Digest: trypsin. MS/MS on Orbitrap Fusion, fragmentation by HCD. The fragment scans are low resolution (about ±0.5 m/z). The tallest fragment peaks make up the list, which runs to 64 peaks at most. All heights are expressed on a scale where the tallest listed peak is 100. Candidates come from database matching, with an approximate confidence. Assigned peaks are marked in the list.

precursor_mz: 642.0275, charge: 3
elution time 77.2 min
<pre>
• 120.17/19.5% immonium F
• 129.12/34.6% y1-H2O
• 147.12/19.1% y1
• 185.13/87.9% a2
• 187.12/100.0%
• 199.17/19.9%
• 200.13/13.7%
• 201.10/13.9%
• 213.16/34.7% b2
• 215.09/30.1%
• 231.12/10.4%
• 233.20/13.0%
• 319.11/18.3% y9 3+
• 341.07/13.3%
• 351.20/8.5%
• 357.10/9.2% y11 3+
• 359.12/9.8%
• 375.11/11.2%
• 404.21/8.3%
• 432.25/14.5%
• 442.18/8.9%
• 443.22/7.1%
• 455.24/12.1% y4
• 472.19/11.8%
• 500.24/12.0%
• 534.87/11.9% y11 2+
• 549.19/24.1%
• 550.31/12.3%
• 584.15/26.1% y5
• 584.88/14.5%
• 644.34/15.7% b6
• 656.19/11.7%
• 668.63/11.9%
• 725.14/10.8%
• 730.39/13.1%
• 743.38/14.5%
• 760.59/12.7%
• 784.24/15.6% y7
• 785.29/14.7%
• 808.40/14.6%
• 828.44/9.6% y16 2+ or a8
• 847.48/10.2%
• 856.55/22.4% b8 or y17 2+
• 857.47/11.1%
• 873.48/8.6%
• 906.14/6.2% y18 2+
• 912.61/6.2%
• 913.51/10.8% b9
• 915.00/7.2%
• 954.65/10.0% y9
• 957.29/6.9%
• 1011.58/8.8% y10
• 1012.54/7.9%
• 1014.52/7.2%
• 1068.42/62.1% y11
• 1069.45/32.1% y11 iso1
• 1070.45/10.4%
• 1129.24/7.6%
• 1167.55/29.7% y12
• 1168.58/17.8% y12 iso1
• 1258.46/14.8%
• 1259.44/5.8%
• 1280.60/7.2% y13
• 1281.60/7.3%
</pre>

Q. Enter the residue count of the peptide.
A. Peptide length = 19 residues.

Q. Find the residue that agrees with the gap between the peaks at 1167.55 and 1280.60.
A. They sit 113.05 apart, and that matches leucine or isoleucine (L/I) (residue mass 113.08).

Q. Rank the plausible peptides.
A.
#1 LVGFNLLVGGGLSIEHGNK, 0.99

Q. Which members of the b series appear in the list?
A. b2, b6 and b9.

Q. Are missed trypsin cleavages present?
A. Count: 0.

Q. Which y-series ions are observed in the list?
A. y1, y4, y5, y7, y9, y10, y11, y12, y13 and y18.

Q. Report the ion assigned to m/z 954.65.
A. The peak at m/z 954.65 is assigned to y9, which represents the last 9 residues (GLSIEHGNK), charge 1+.